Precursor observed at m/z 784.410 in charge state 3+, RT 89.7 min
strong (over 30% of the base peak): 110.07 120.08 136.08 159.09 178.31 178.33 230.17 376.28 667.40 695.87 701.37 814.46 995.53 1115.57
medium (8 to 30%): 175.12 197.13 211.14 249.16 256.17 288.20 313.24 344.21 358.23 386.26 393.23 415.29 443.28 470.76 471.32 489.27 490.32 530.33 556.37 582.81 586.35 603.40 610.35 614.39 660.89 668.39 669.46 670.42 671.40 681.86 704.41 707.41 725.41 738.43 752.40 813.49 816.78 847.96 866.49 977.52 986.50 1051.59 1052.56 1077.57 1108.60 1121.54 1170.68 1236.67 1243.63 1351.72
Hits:
1) (+229.16)-QLN(+0.98)DLWDQIEQAHLELR | 99%
Protein: Cell division cycle 5-like protein (CDC5L, Q99459); Residues: 734-750; Precursor neutral mass: 2350.208 Da
Fragment matches: 230.17 (intact tag), 814.46 (b5), 159.09 (immonium W), 701.37 (b4), 995.53 (y8), 110.07 (immonium H), 1115.57 (b7), 667.40 (y5), 288.20 (y2), 175.12 (y1), 866.49 (y7), 586.35 (b3), 471.32 (b2), 738.43 (y6), 1243.63 (b8), 358.23 (b1), 489.27 (y8-18^2), 530.33 (y4), 1236.67 (y10), 977.52 (y8-18), 1351.72 (y11)

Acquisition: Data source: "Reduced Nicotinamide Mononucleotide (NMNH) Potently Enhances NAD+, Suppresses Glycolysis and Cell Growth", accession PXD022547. Species of origin: Homo sapiens. The sample: material: cultured cells. Digestion protease: trypsin. Which instrument and fragmentation? Orbitrap Fusion Lumos and HCD.